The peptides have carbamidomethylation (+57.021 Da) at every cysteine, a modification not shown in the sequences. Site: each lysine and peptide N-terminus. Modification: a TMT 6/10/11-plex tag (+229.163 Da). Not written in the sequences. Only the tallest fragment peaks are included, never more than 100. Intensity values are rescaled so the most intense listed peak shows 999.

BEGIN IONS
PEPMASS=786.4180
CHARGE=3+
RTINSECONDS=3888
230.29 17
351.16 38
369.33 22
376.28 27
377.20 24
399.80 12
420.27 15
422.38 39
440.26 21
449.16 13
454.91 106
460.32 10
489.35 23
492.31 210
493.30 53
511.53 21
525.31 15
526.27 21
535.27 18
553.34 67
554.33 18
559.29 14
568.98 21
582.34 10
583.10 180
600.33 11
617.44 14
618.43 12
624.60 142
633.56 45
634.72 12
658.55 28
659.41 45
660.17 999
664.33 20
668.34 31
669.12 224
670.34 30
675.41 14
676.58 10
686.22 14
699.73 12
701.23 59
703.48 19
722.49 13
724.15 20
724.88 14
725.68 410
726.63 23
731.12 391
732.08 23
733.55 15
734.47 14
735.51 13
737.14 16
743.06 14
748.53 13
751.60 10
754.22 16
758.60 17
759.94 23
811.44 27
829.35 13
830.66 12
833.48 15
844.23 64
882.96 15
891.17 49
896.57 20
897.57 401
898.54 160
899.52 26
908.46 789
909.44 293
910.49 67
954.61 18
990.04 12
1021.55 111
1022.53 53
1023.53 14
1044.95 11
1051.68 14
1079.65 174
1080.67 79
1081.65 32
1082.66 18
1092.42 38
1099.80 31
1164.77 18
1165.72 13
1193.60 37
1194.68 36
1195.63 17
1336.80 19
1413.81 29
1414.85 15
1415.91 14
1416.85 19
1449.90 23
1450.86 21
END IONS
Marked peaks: 811.44 = y6 | 908.46 = y7 +P | 454.91 = y7^2+ | 1021.55 = y8 +I | 511.53 = y8^2+ | 1193.60 = y10 +TA | 731.12 = y13^2+ +PGI | 897.57 = b6 | 583.10 = b9^2+ +PGI | 633.56 = b10^2+ +T | 669.12 = b11^2+ +A | 1449.90 = b12 +I | 725.68 = b12^2+ | 624.60 = b10-H2O^2+ | 660.17 = b11-H2O^2+ | 898.54 = b6 M+1 | 909.44 = y7 M+1 | 1022.53 = y8 M+1 | 1450.86 = b12 M+1
Candidate: LTQEPVPGITAIPFEDNMR
Probability: 99%
Modifications: only the fixed ones
Intensity explained: 67%
Bonds covered: 6 of 18
Source protein: E2 ubiquitin-conjugating enzyme (PECAL_1P29980, A0A8J2WSD8)
Position in protein: 14-32
Protein's organism: Pelagomonas calceolata
Measured neutral mass: 2356.232 Da

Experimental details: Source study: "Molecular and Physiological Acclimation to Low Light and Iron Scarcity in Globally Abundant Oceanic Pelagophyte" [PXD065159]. Species sampled: Pelagomonas calceolata. Recorded for this sample: strain: CCMP1756; material: cells; medium: Aquil synthetic seawater; mixed conditions: iron replete, deplete and resupply at high and low light, day and night, plus pooled reference; fraction: 9. Proteolytic enzyme: trypsin. The peptide ions were fragmented by CID; the mass spectrometer was LTQ Orbitrap Velos. MS2 resolution: low (0.5 m/z tolerance).